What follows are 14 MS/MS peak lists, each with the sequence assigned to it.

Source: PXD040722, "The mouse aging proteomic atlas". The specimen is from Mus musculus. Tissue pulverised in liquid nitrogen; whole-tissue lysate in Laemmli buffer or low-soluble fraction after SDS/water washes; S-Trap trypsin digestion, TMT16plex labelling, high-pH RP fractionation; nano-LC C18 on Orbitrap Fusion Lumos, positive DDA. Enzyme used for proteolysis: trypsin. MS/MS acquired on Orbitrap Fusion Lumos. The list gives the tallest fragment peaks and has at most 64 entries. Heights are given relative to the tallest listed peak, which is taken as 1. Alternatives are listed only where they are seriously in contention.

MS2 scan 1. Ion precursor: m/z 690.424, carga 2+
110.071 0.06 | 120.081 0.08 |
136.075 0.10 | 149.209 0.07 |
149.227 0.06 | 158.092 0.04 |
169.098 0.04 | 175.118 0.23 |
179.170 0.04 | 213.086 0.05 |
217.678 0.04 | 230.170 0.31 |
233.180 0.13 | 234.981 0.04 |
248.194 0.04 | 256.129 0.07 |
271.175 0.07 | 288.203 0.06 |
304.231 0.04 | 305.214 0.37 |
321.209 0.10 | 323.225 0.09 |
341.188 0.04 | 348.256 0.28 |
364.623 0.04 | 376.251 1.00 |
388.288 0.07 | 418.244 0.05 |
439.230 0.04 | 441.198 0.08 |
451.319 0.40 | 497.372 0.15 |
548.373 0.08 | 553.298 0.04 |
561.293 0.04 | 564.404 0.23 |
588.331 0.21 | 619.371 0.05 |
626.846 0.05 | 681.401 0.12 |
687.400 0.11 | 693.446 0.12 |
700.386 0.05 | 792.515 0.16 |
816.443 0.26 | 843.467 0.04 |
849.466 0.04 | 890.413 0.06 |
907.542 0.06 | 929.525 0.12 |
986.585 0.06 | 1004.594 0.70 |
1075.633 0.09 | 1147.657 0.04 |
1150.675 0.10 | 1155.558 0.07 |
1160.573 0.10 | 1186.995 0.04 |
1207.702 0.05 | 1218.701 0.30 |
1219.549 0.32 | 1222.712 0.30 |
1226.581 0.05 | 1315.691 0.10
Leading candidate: (+304.21)-APDVELK(+304.21) - high, 99%
Matched peaks:
451.32: y1 +K(+304.21)
564.40: y2 +L
693.45: y3 +E
792.52: y4 +V
907.54: y5 +D
1004.59: y6 +P
376.25: b1 +(+304.21)-A
588.33: b3 +PD
687.40: b4 +V
816.44: b5 +E
929.53: b6 +L
986.59: y6-H2O
348.26: a1
213.09: internal-PD
441.20: internal-PDVE
305.21: whole tag

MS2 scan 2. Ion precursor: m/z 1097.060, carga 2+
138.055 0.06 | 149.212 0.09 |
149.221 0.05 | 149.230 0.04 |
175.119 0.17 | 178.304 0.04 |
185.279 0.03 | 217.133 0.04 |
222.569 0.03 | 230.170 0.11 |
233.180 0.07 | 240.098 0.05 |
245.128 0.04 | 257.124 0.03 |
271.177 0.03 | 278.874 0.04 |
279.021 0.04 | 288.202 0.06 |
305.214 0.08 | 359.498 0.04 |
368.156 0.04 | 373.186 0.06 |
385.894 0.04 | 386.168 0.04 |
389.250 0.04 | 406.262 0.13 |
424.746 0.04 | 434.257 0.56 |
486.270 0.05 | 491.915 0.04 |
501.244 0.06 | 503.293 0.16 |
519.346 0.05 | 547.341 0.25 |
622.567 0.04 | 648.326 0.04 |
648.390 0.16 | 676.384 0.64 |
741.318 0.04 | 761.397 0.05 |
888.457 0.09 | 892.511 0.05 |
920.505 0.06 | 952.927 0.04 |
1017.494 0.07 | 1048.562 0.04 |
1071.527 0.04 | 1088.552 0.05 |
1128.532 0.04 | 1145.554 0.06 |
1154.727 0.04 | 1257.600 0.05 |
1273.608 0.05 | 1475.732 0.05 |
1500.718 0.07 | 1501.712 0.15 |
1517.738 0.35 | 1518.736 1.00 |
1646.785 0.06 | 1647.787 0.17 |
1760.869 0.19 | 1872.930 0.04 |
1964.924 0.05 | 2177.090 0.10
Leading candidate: (+304.21)-ELEPFQQEQQENTIR - high, 99%
Matched peaks:
175.12: y1 +R
288.20: y2 +I
389.25: y3 +T
503.29: y4 +N
888.46: y7 +QQE
1017.49: y8 +E
1145.55: y9 +Q
1273.61: y10 +Q
1517.74: y12 +PF
1646.79: y13 +E
434.26: b1 +(+304.21)-E
547.34: b2 +L
676.38: b3 +E
920.51: b5 +PF
1048.56: b6 +Q
271.18: y2-NH3
486.27: y4-NH3
1128.53: y9-NH3
1500.72: y12-NH3
406.26: a1
519.35: a2
648.39: a3
892.51: a5
1088.55: parent-NH3²⁺
217.13: internal-PF-CO
245.13: internal-PF
257.12: internal-QQ
368.16: internal-QQE-H2O
373.19: internal-PFQ
386.17: internal-QQE
501.24: internal-PFQQ
305.21: whole tag

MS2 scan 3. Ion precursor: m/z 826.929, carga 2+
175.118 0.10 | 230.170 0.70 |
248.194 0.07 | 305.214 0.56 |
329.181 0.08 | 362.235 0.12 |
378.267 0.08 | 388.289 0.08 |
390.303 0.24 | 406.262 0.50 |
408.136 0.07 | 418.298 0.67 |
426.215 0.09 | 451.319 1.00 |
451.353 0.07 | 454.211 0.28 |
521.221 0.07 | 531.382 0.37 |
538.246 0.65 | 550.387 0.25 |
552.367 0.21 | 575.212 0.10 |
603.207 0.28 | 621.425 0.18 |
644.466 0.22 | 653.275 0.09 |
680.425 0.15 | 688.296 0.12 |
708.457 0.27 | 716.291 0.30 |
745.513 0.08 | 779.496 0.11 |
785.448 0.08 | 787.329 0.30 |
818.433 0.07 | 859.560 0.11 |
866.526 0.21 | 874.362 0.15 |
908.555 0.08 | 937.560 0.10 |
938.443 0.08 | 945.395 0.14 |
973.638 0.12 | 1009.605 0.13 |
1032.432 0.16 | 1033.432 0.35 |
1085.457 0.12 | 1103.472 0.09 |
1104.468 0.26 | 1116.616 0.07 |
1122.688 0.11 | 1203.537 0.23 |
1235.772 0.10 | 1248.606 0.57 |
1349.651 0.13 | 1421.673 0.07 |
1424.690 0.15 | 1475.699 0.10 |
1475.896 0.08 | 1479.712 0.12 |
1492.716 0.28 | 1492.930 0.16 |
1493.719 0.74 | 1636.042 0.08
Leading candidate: [+304.2071]-C[+45.9877]C[+45.9877]LASASAVK[+304.2071] - fairly high, 90%
Matched peaks:
451.32: y1 +K[+304.2071]
550.39: y2 +V
621.43: y3 +A
708.46: y4 +S
779.50: y5 +A
866.53: y6 +S
937.56: y7 +A
454.21: b1 +[+304.2071]-C[+45.9877]
603.21: b2 +C[+45.9877]
716.29: b3 +L
787.33: b4 +A
874.36: b5 +S
945.40: b6 +A
1032.43: b7 +S
1103.47: b8 +A
1085.46: b8-H2O
426.22: a1
575.21: a2
688.30: a3
329.18: internal-ASAV
305.21: whole tag

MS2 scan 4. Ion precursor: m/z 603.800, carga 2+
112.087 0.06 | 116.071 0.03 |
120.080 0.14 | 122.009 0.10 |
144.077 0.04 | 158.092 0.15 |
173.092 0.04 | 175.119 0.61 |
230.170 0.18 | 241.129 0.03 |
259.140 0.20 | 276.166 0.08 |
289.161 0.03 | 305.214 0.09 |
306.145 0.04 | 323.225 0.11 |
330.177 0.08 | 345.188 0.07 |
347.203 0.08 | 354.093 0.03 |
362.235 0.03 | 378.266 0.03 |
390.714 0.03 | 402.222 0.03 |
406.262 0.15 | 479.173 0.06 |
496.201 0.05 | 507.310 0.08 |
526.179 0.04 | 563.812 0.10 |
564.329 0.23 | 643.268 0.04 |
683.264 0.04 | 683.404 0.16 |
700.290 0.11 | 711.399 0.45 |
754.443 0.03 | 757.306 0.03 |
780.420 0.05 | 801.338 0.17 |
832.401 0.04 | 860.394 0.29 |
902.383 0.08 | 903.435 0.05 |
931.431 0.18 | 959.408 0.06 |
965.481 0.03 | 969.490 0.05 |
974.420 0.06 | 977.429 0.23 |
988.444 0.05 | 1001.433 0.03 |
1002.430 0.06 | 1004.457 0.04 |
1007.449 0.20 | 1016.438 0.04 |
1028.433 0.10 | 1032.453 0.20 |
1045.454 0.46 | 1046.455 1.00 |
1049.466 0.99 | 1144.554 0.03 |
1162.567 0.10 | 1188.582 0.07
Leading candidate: [+304.2071]-TTGFC[+45.9877]ATR - fairly high, 90%
Matched peaks:
175.12: y1 +R
276.17: y2 +T
347.20: y3 +A
496.20: y4 +C[+45.9877]
643.27: y5 +F
700.29: y6 +G
801.34: y7 +T
406.26: b1 +[+304.2071]-T
507.31: b2 +T
564.33: b3 +G
711.40: b4 +F
860.39: b5 +C[+45.9877]
931.43: b6 +A
158.09: y1-NH3
259.14: y2-NH3
330.18: y3-NH3
479.17: y4-NH3
683.26: y6-NH3
378.27: a1
683.40: a4
832.40: a5
903.44: a6
306.15: internal-TGF
354.09: internal-GFC[+45.9877]
112.09: imm. R-NH3
120.08: imm. F
305.21: whole tag

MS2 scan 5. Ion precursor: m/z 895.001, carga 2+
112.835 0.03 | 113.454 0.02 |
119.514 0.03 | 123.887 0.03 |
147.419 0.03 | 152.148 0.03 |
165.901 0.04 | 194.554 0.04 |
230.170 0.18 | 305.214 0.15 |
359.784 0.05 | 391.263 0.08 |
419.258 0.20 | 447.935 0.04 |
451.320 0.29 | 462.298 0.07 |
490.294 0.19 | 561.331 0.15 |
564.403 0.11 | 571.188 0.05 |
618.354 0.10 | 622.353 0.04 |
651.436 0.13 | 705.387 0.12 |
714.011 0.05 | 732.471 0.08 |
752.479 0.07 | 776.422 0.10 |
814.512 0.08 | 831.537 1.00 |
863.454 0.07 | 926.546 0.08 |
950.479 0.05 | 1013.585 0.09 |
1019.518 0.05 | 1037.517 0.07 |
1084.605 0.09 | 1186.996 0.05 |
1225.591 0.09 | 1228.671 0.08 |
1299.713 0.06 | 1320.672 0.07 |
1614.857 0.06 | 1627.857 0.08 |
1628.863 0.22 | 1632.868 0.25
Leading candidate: (+304.21)-NAAGSASSSTSLK(+304.21) - high, 99%
Matched peaks:
451.32: y1 +K(+304.21)
564.40: y2 +L
651.44: y3 +S
752.48: y4 +T
926.55: y6 +SS
1013.59: y7 +S
1228.67: y10 +GSA
1299.71: y11 +A
419.26: b1 +(+304.21)-N
490.29: b2 +A
561.33: b3 +A
618.35: b4 +G
705.39: b5 +S
776.42: b6 +A
863.45: b7 +S
950.48: b8 +S
1037.52: b9 +S
1225.59: b11 +TS
1320.67: b12-H2O
391.26: a1
462.30: a2
305.21: whole tag

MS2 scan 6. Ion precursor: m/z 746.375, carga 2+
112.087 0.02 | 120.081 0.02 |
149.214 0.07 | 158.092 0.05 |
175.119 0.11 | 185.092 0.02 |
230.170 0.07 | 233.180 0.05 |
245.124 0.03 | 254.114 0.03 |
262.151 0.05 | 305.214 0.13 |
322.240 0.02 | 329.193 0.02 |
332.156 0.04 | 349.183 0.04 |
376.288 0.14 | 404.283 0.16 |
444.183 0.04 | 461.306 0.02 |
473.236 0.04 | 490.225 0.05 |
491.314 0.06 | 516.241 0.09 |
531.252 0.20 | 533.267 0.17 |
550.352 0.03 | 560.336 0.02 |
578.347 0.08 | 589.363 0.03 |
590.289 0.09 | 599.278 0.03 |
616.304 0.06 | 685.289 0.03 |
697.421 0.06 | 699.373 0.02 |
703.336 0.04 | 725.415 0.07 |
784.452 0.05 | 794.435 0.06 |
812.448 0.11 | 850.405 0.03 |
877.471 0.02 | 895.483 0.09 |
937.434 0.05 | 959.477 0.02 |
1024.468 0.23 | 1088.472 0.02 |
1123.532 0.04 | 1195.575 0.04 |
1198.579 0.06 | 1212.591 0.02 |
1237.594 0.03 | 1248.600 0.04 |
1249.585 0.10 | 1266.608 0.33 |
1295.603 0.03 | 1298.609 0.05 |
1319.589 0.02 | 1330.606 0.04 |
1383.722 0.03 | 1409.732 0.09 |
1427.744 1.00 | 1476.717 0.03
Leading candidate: (+304.21)-VSSFSM(+15.99)PSSSR - high, 99%
Matched peaks:
175.12: y1 +R
262.15: y2 +S
349.18: y3 +S
533.27: y5 +PS
1088.47: y10
404.28: b1 +(+304.21)-V
491.31: b2 +S
578.35: b3 +S
725.42: b4 +F
812.45: b5 +S
959.48: b6 +M(+15.99)
158.09: y1-NH3
245.12: y2-NH3
332.16: y3-NH3
516.24: y5-NH3
616.30: y6-CH4SO
703.34: y7-CH4SO
850.41: y8-CH4SO
937.43: y9-CH4SO
1024.47: y10-CH4SO
560.34: b3-H2O
794.44: b5-H2O
895.48: b6-CH4SO
1212.59: b9-H2O
376.29: a1
550.35: a3
697.42: a4
784.45: a5
112.09: imm. R-NH3
120.08: imm. F
305.21: whole tag

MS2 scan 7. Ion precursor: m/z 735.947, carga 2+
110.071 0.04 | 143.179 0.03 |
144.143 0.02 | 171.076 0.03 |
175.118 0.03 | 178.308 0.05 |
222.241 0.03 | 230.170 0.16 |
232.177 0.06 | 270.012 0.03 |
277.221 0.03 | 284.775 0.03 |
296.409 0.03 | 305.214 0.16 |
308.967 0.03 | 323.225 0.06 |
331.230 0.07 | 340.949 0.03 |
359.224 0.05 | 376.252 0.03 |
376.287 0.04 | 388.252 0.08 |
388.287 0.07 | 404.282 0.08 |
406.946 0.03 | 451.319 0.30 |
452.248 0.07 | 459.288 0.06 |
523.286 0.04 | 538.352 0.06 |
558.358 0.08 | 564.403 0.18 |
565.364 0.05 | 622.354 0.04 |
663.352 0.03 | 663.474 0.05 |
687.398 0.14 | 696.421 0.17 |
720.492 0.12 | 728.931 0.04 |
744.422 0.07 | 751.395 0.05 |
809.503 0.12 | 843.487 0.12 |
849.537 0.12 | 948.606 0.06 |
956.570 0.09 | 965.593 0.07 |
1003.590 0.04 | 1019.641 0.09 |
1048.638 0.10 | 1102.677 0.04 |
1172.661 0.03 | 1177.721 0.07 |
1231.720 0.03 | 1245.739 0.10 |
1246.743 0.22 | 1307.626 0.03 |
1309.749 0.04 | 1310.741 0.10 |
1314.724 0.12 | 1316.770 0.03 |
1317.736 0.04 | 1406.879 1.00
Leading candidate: (+304.21)-M(+15.99)AVEGVLK(+304.21) - high, 99%
Matched peaks:
451.32: y1 +K(+304.21)
564.40: y2 +L
663.47: y3 +V
720.49: y4 +G
849.54: y5 +E
948.61: y6 +V
1019.64: y7 +A
452.25: b1 +(+304.21)-M(+15.99)
523.29: b2 +A
622.35: b3 +V
751.40: b4 +E
459.29: b2-CH4SO
558.36: b3-CH4SO
687.40: b4-CH4SO
744.42: b5-CH4SO
843.49: b6-CH4SO
956.57: b7-CH4SO
305.21: whole tag

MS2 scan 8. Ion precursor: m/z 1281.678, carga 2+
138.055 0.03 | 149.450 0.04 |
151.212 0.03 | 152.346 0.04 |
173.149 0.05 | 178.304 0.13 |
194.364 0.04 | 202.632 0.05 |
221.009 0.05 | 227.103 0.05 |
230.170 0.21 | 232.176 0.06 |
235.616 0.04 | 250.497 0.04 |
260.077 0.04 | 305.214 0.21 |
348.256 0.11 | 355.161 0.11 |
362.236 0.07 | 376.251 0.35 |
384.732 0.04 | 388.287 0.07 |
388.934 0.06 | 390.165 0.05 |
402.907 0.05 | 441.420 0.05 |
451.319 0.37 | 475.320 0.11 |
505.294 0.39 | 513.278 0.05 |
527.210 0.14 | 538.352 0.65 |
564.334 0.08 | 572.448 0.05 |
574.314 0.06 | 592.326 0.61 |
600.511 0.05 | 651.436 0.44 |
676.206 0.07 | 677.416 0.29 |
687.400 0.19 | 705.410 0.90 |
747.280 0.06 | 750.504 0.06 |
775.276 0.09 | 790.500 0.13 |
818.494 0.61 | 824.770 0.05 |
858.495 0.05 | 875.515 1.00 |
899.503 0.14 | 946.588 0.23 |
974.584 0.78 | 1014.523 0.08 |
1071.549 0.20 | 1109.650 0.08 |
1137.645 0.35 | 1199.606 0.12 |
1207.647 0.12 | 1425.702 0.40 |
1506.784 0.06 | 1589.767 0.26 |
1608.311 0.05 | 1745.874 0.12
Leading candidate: [+304.2071]-AESLIGVYPEQGDC[+45.9877]VISK[+304.2071] - fairly high, 90%
Matched peaks:
451.32: y1 +K[+304.2071]
538.35: y2 +S
651.44: y3 +I
750.50: y4 +V
899.50: y5 +C[+45.9877]
1014.52: y6 +D
1071.55: y7 +G
1199.61: y8 +Q
1425.70: y10 +PE
376.25: b1 +[+304.2071]-A
505.29: b2 +E
592.33: b3 +S
705.41: b4 +L
818.49: b5 +I
875.52: b6 +G
974.58: b7 +V
1137.65: b8 +Y
574.31: b3-H2O
687.40: b4-H2O
348.26: a1
564.33: a3
677.42: a4
790.50: a5
946.59: a7
1109.65: a8
227.10: internal-PE
355.16: internal-PEQ
390.17: internal-YPE
527.21: internal-PEQGD
676.21: internal-PEQGDC[+45.9877]
305.21: whole tag

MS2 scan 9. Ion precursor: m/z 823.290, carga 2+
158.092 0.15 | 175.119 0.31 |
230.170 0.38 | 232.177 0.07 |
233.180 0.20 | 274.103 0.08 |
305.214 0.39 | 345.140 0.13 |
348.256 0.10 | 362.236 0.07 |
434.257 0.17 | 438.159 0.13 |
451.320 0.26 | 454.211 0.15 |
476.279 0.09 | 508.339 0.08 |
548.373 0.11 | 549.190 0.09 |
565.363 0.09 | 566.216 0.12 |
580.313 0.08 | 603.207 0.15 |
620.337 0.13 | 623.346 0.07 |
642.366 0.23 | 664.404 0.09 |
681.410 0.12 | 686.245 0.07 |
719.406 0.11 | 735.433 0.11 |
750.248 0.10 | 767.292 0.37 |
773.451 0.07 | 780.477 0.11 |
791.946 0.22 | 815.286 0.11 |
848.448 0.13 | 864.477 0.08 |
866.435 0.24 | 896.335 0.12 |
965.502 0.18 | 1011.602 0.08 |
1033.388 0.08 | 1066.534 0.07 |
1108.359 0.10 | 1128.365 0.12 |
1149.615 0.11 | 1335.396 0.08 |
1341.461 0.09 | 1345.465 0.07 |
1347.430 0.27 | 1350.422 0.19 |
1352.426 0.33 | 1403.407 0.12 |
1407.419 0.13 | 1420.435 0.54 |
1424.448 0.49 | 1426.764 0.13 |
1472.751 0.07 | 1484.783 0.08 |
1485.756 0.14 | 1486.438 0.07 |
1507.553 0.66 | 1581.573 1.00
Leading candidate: [+304.2071]-C[+45.9877]C[+45.9877]M[+15.9949]ENSQGC[+45.9877]GR - fairly high, 90%
Matched peaks:
175.12: y1 +R
438.16: y4 +GC[+45.9877]G
566.22: y5 +Q
767.29: y7 +NS
896.34: y8 +E
454.21: b1 +[+304.2071]-C[+45.9877]
603.21: b2 +C[+45.9877]
750.25: b3 +M[+15.9949]
158.09: y1-NH3
549.19: y5-NH3
1128.37: y10-CH4SO
686.25: b3-CH4SO
815.29: b4-CH4SO
305.21: whole tag

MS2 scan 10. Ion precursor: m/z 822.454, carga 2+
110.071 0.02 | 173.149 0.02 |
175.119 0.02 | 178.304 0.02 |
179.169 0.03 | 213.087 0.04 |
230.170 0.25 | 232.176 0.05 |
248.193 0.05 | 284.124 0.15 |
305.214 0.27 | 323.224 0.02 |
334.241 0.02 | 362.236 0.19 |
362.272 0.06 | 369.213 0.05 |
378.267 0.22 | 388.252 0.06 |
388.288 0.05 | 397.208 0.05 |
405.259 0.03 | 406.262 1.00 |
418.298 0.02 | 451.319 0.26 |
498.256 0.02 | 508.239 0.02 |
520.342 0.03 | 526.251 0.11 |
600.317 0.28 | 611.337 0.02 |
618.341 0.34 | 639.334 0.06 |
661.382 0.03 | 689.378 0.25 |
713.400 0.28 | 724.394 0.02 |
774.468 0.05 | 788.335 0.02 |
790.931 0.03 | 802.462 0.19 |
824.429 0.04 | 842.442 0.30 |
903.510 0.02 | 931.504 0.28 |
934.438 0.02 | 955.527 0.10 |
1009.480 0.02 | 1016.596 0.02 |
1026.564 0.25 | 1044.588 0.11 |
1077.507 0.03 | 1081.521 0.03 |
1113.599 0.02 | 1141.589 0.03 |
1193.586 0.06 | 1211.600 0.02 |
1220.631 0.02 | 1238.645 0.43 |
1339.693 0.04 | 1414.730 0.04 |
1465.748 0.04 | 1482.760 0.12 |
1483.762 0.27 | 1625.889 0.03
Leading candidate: [+304.2071]-TPDAIELC[+45.9877]K[+304.2071] - fairly high, 90%
Matched peaks:
451.32: y1 +K[+304.2071]
600.32: y2 +C[+45.9877]
713.40: y3 +L
842.44: y4 +E
955.53: y5 +I
1026.56: y6 +A
1141.59: y7 +D
1238.65: y8 +P
406.26: b1 +[+304.2071]-T
618.34: b3 +PD
689.38: b4 +A
802.46: b5 +I
931.50: b6 +E
1044.59: b7 +L
1193.59: b8 +C[+45.9877]
824.43: y4-H2O
1220.63: y8-H2O
378.27: a1
661.38: a4
774.47: a5
903.51: a6
1016.60: a7
213.09: internal-PD
284.12: internal-PDA
397.21: internal-PDAI
526.25: internal-PDAIE
639.33: internal-PDAIEL
305.21: whole tag

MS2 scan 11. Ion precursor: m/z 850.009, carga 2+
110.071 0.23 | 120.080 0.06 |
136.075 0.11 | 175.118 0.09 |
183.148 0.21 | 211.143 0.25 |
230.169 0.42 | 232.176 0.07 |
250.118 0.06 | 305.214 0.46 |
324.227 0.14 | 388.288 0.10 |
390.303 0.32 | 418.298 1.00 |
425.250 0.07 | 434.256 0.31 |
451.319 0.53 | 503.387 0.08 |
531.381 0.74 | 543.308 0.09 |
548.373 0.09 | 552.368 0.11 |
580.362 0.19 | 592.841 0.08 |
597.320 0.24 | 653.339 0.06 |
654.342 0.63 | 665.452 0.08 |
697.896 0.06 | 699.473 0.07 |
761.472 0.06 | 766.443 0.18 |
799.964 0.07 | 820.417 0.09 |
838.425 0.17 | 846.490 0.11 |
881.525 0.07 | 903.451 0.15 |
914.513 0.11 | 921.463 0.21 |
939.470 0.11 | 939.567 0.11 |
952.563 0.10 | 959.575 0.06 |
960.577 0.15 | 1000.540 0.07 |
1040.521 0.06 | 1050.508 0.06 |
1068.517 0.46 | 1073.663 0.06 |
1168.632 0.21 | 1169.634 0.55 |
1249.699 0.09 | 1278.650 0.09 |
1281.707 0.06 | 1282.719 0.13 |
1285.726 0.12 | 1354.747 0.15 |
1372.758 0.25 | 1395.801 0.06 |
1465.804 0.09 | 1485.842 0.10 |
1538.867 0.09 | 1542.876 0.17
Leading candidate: (+304.21)-LLPASFWEK(+304.21) - high, 99%
Matched peaks:
451.32: y1 +K(+304.21)
580.36: y2 +E
766.44: y3 +W
1000.54: y5 +SF
1168.63: y7 +PA
1281.71: y8 +L
418.30: b1 +(+304.21)-L
531.38: b2 +L
699.47: b4 +PA
390.30: a1
503.39: a2
120.08: imm. F
305.21: whole tag

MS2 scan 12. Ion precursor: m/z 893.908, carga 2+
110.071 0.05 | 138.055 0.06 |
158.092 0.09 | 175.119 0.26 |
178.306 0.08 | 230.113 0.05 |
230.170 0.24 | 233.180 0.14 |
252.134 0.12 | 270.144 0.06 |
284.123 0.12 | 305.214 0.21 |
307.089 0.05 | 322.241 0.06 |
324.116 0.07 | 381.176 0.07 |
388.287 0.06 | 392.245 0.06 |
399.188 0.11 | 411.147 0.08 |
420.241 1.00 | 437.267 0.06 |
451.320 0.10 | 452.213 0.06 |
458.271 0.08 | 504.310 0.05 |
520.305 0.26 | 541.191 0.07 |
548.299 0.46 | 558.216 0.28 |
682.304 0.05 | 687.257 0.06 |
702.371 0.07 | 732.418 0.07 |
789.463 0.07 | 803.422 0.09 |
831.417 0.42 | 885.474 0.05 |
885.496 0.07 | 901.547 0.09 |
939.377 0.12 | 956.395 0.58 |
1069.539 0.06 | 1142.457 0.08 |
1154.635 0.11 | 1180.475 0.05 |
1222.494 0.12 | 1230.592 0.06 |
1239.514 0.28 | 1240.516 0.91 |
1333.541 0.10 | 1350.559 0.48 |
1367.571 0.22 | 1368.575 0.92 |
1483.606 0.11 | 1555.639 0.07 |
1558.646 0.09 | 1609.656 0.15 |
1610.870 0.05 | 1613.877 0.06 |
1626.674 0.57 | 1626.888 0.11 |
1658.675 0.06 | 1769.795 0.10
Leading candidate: [+304.2071]-DQPGEPATEFSC[+45.9877]R - fairly high, 90%
Matched peaks:
175.12: y1 +R
324.12: y2 +C[+45.9877]
411.15: y3 +S
558.22: y4 +F
687.26: y5 +E
956.40: y8 +PAT
1142.46: y10 +GE
1239.51: y11 +P
1367.57: y12 +Q
420.24: b1 +[+304.2071]-D
548.30: b2 +Q
702.37: b4 +PG
831.42: b5 +E
158.09: y1-NH3
307.09: y2-NH3
541.19: y4-NH3
939.38: y8-NH3
1222.49: y11-NH3
392.25: a1
520.31: a2
803.42: a5
252.13: internal-PAT-H2O
270.14: internal-PAT
284.12: internal-PGE
381.18: internal-PGEP
399.19: internal-EPAT
452.21: internal-PGEPA
305.21: whole tag

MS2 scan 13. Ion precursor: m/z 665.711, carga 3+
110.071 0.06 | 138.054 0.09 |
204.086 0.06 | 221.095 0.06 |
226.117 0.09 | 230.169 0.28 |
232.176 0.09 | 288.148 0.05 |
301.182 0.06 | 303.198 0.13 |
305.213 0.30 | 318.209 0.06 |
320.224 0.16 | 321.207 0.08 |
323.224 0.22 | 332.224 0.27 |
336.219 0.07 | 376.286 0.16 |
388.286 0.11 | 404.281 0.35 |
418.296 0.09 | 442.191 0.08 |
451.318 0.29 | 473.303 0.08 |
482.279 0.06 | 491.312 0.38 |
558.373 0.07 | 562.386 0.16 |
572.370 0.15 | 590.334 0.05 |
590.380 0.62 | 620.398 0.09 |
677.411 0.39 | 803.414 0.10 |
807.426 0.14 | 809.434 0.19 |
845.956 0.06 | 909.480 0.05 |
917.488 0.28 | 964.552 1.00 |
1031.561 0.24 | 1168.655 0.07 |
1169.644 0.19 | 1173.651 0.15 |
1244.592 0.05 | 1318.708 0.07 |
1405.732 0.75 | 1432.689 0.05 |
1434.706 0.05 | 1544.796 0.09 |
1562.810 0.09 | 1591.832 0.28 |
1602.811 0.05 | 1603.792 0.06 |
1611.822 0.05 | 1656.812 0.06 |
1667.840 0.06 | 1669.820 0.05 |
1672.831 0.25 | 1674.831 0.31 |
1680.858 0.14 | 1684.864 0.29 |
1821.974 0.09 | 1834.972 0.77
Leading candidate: (+304.21)-VSVPQTDMRPEK(+304.21) - high, 99%
Matched peaks:
451.32: y1 +K(+304.21)
677.41: y3 +PE
964.55: y5 +MR
1405.73: y9
1591.83: y11 +SV
404.28: b1 +(+304.21)-V
491.31: b2 +S
590.38: b3 +V
1031.56: b7
1318.71: b9 +MR
1544.80: b11 +PE
473.30: b2-H2O
572.37: b3-H2O
376.29: a1
562.39: a3
226.12: internal-PQ
288.15: internal-MR
442.19: internal-PQTD
305.21: whole tag

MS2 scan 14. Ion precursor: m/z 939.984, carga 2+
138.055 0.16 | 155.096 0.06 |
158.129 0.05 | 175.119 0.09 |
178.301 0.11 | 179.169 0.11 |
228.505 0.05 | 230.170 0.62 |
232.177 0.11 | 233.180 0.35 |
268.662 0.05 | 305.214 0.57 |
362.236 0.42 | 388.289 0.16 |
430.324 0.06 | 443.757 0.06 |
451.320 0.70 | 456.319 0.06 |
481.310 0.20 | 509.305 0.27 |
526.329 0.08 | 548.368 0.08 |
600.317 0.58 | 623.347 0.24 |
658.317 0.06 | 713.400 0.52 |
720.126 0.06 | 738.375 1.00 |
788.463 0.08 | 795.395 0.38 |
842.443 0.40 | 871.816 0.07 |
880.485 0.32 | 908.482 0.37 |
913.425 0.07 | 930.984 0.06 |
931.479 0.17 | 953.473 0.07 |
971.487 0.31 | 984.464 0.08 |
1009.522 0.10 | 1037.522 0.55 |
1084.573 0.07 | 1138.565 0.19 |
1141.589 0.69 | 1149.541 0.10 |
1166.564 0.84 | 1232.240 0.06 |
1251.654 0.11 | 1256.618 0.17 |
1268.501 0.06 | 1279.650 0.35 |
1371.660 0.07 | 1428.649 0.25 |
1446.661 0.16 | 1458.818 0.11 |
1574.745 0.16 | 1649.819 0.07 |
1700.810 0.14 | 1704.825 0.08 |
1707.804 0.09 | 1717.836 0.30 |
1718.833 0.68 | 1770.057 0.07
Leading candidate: [+304.2071]-GFNDGLEELC[+45.9877]K[+304.2071] - fairly high, 90%
Matched peaks:
451.32: y1 +K[+304.2071]
600.32: y2 +C[+45.9877]
713.40: y3 +L
842.44: y4 +E
971.49: y5 +E
1084.57: y6 +L
1141.59: y7 +G
1256.62: y8 +D
362.24: b1 +[+304.2071]-G
509.31: b2 +F
623.35: b3 +N
738.38: b4 +D
795.40: b5 +G
908.48: b6 +L
1037.52: b7 +E
1166.56: b8 +E
1279.65: b9 +L
1428.65: b10 +C[+45.9877]
953.47: y5-H2O
1149.54: b8-NH3
481.31: a2
880.49: a6
1009.52: a7
1138.57: a8
1251.65: a9
930.98: parent-H2O²⁺
305.21: whole tag